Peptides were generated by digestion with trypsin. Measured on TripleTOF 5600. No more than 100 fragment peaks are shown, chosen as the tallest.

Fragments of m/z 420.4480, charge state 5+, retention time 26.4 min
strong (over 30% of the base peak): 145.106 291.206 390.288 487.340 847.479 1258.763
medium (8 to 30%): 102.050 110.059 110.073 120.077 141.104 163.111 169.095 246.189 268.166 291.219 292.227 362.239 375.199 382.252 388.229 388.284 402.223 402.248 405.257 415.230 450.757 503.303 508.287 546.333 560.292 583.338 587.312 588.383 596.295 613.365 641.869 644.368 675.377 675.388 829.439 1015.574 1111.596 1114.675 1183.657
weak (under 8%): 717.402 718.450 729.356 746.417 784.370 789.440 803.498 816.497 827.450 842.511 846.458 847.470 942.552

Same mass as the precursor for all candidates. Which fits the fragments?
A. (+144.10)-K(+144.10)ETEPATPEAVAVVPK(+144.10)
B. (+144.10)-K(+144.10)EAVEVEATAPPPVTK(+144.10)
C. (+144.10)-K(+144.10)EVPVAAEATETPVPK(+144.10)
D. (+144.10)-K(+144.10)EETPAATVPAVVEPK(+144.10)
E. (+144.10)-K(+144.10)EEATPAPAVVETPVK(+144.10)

Candidate E. Series b and y, matched ions: 3 for A, 2 for B, 2 for C, 5 for D and 12 for E.

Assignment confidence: 99%
Peak labels: {"487.340": "y3", "390.288": "y2", "847.479": "b5", "291.219": "y1", "1183.657": "b9", "415.230": "b5-H2O++", "508.287": "b7++", "641.869": "b10++", "588.383": "y4", "1015.574": "b7", "675.388": "b3", "268.166": "internal PAV", "583.338": "b9-H2O++", "816.497": "y6", "846.458": "b14-NH3++", "746.417": "b4"}